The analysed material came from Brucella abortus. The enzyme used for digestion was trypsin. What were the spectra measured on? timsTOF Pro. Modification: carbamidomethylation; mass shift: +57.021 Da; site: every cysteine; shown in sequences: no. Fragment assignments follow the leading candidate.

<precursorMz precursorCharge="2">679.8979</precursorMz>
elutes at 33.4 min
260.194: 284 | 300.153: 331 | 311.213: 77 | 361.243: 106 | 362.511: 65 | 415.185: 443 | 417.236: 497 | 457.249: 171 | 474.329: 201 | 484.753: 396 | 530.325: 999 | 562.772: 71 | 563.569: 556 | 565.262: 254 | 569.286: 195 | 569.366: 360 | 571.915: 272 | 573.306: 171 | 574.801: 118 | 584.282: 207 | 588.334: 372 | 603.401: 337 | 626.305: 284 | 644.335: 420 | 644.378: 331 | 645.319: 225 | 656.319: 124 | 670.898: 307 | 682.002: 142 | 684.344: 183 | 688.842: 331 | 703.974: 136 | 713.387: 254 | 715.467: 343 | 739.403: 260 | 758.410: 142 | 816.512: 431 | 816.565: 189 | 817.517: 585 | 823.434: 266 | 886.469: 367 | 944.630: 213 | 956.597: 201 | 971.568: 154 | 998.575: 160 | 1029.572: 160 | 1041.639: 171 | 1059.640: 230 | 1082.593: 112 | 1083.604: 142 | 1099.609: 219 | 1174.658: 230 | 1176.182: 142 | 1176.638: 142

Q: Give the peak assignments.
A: 260.19 [y2 +LK] | 361.24 [y3 +T] | 474.33 [y4 +I] | 715.47 [y6 +LQ] | 816.51 [y7 +T] | 944.63 [y8 +K] | 1059.64 [y9 +D] | 530.33 [y9 2+] | 1174.66 [y10 +D] | 644.38 [y11 2+ +L] | 300.15 [b3 +ALD] | 415.19 [b4 +D] | 644.34 [b6 +KT] | 1099.61 [b10] | 1041.64 [y9-H2O] | 626.31 [b6-H2O] | 739.40 [b7-H2O] | 1082.59 [b10-NH3] | 670.90 [precursor-H2O 2+] | 1083.60 [b10-NH3 isotope]

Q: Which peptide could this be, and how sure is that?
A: ALDDKTLQITLK
Confidence: near certain
Not ruled out: none close

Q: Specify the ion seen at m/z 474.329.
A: The peak at m/z 474.329 belongs to y4, i.e. the last 4 residues (ITLK), charge 1+.

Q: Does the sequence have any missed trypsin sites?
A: Total missed: 1 (after K5).

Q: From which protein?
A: Oligopeptide ABC transporter, periplasmic oligopeptide-binding protein (BruAb2_0685, Q577U2), residues 147 to 158.

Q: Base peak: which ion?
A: The m/z 530.325 peak is y9 2+, meaning the last 9 residues (DKTLQITLK), charge 2+.